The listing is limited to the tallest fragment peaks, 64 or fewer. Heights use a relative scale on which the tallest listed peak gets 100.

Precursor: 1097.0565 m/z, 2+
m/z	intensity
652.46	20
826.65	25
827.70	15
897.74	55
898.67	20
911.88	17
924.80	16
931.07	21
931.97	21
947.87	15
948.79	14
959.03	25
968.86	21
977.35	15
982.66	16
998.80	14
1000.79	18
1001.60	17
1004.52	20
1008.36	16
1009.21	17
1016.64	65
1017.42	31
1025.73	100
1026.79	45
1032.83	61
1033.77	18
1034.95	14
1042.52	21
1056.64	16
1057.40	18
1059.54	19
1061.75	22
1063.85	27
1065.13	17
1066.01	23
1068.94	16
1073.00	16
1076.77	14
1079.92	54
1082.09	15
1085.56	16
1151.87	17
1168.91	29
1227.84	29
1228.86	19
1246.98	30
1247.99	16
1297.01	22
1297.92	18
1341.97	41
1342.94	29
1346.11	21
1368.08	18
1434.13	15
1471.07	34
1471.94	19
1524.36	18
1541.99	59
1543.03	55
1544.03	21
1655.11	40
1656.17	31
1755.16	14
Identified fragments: 826.65 is y6 | 897.74 is y7 +A | 968.86 is y8 +A | 1025.73 is y9 +G | 1227.84 is y11 +MA | 1341.97 is y12 +N | 1471.07 is y13 +E | 1541.99 is y14 +A | 1655.11 is y15 +I | 1168.91 is b12 | 1297.01 is b14 +GA | 1368.08 is b15 +A | 1151.87 is b12-NH3 | 827.70 is y6 isotope | 898.67 is y7 isotope | 1026.79 is y9 isotope | 1228.86 is y11 isotope | 1297.92 is b14 isotope | 1342.94 is y12 isotope | 1471.94 is y13 isotope | 1543.03 is y14 isotope | 1656.17 is y15 isotope
Potential peptides:
1) VSGPVVIAENMAGAAM[Oxidation]YELVR | 90%
Formula: C95H157N25O30S2
Share of listed intensity explained: 45%
Bond coverage: 9 of 20
From protein: V-type proton ATPase catalytic subunit A (SELMODRAFT_169650, D8RAI7)
Position in protein: 22-42
Species: Selaginella moellendorffii
Neutral mass: 2192.098 Da
Residues the ladder does not order: V1-V6, M11-A12, M16-R21

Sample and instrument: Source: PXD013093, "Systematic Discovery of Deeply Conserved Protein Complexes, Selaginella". The origin of the sample is Selaginella moellendorffii. Experimental condition: run type: fraction series; material: green tissue; extract: native protein extract, size exclusion chromatography; fraction: SEC fraction 04. For digestion, trypsin was used. Run on Orbitrap Fusion Lumos. MS2 resolution: low (0.5 m/z tolerance).